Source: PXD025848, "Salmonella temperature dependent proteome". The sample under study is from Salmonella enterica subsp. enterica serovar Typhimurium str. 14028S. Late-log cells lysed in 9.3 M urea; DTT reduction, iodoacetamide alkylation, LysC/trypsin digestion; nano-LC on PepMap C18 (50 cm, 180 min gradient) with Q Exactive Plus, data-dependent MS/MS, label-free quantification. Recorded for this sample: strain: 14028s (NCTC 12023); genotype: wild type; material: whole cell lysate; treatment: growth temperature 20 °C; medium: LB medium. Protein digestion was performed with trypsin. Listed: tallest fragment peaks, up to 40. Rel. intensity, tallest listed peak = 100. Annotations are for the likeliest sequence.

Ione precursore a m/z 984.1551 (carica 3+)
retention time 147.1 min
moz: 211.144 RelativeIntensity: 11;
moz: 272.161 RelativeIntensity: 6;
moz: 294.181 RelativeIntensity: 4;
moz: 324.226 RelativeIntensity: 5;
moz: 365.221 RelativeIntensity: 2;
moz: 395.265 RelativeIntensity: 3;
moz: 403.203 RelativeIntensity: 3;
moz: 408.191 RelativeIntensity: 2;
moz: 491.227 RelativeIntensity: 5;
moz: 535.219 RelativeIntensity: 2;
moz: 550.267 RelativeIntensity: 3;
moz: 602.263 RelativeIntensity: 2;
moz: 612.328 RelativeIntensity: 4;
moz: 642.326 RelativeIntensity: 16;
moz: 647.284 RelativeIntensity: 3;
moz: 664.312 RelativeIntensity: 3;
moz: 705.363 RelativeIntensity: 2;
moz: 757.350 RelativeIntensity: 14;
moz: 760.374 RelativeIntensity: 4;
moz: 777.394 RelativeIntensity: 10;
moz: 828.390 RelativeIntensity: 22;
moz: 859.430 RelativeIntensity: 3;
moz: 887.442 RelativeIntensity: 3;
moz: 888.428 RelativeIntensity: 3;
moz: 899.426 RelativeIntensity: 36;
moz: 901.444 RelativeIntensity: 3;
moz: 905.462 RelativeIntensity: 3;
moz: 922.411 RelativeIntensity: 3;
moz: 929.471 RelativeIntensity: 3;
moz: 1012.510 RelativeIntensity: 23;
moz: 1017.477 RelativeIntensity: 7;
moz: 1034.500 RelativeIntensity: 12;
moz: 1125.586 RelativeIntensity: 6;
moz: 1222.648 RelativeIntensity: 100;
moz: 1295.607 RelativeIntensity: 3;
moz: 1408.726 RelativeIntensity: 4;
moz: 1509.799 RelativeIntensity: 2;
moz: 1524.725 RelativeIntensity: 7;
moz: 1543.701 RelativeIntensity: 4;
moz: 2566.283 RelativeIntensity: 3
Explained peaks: 294.181 = y2 +FK, 365.221 = y3 +A, 642.326 = y6 +GGY, 757.350 = y7 +D, 828.390 = y8 +A, 899.426 = y9 +A, 1012.510 = y10 +I, 1125.586 = y11 +L, 1222.648 = y12 +P, 1408.726 = y13 +W, 272.161 = b3 +SAI, 403.203 = b4 +M, 550.267 = b5 +F, 664.312 = b6 +N, 777.394 = b7 +L, 905.462 = b8 +Q, 1034.500 = b9 +E, 901.444 = y16-H2O²⁺, 647.284 = b6-NH3, 760.374 = b7-NH3, 887.442 = b8-H2O, 888.428 = b8-NH3, 1017.477 = b9-NH3, 1524.725 = b13-H2O, 211.144 = int PL, 324.226 = int PLI, 395.265 = int PLIA, 408.191 = int PYF
Candidates:
#1 SAIMFNLQEPYFTWPLIAADGGYAFK (0.50)
#2 SALMFNLQEPYFTWPLIAADGGYAFK (0.50)
The sequence fits with Ile and with Leu.
Measured neutral mass: 2949.443 Da